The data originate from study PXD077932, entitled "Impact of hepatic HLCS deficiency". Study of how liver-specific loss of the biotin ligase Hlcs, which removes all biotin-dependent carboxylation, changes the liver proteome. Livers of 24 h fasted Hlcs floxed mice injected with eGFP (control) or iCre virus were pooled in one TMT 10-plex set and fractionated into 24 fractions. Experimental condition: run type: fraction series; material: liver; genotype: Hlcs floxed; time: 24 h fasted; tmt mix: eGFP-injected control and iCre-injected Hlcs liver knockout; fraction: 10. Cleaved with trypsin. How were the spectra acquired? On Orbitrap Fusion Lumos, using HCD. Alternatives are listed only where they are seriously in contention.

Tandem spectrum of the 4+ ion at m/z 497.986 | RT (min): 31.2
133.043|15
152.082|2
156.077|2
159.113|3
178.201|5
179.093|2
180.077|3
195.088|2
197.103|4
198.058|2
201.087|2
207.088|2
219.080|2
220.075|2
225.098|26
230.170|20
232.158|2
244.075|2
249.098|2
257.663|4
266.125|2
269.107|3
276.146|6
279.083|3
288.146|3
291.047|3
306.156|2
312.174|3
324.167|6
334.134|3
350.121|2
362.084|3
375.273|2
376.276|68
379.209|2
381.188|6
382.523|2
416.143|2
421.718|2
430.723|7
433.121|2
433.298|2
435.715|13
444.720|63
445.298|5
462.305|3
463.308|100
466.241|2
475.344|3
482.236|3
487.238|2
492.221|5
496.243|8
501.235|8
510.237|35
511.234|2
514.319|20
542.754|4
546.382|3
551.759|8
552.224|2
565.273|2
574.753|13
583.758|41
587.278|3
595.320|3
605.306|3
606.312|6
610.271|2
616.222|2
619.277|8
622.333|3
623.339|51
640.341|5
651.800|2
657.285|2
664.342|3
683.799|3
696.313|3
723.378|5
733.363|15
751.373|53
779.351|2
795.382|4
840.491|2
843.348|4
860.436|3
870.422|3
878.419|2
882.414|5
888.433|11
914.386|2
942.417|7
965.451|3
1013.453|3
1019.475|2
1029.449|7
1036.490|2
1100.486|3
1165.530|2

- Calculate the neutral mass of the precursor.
  1987.915 Da, obtained as 4 × (m/z − 1.00728).

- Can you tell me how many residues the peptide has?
  15 residues long.

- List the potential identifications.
  HSVGELQHMM(ox)AEC(cam)SK(tmt)
Confidence: 95%
Not ruled out: none close

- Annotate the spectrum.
  * 463.308 = y2+
* 376.276 = y1+
* 444.720 = b8++
* 751.373 = b7+
* 623.339 = y3+
* 583.758 = b10++
* 225.098 = b2+
* 230.170 = cleaved tag
* 133.043 = immonium C(cam)
* 733.363 = b7-H2O+
* 574.753 = b10-H2O++
* 435.715 = b8-H2O++
* 888.433 = b8+
* 619.277 = b11++
* 501.235 = b9-H2O++
* 606.312 = y3-NH3+
* 324.167 = b3+
* 381.188 = b4+
* 445.298 = y2-H2O+
* 723.378 = a7+
* 492.221 = b5-H2O+
* 197.103 = a2+
* 870.422 = b8-H2O+
* 269.107 = internal HM
* 605.306 = b6-H2O+
* 312.174 = y3++
* 683.799 = b12++
* 860.436 = a8+
* 279.083 = internal MM(ox)
* 207.088 = b2-H2O+
* 306.156 = b3-H2O+
* 201.087 = internal AE
* 379.209 = internal LQH
* 610.271 = b11-H2O++
* 1019.475 = b9+
* 416.143 = internal HMM(ox)
* 266.125 = internal QH
* 219.080 = internal M(ox)A
* 232.158 = y2++
* 350.121 = internal MM(ox)A

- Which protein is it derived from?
  Carnitine O-palmitoyltransferase 2, mitochondrial (Cpt2, P52825), residues 523 to 537.